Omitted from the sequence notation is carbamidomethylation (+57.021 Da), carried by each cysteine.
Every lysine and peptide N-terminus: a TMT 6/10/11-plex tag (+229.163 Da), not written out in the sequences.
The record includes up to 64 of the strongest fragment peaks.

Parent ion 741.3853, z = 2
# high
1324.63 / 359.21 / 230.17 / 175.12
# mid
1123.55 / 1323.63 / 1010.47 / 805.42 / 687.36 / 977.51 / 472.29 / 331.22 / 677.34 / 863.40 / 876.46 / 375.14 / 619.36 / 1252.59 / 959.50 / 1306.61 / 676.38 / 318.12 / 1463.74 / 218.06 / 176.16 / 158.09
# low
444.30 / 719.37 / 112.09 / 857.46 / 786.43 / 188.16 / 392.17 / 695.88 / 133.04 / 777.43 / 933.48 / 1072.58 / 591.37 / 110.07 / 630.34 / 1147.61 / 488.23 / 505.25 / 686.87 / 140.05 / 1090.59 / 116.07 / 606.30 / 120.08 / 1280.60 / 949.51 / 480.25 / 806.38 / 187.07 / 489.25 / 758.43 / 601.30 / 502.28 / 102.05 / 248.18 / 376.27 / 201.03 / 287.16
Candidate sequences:
* ELFGEATIGCR 99%
Mods: only the fixed ones | Formula: C61[13C]4H105N16[15N]O20S | Matched intensity: 65% | Backbone bonds with an ion: 10 of 10 | Species: Nematostella vectensis | Precursor neutral mass: 1480.756 Da | Residues the ladder does not order: none
Annotation:
175.12 y1
392.17 y3
505.25 y4
606.30 y5
677.34 y6
806.38 y7
863.40 y8
1010.47 y9
1123.55 y10
359.21 b1
472.29 b2
619.36 b3
676.38 b4
805.42 b5
876.46 b6
977.51 b7
1090.59 b8
1147.61 b9
158.09 y1-17
318.12 y2-17
375.14 y3-17
488.23 y4-17
959.50 b7-18
1072.58 b8-18
331.22 a1
444.30 a2
591.37 a3
777.43 a5
949.51 a7
187.07 int GE
218.06 int GC
102.05 imm. E
112.09 imm. R-17
120.08 imm. F
133.04 imm. C(cam)
230.17 intact tag

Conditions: The biological material was derived from Nematostella vectensis. Sample conditions: material: decellularized mesoglea (extracellular matrix). The peptides come from proteins digested with trypsin. The instrument used was Q Exactive.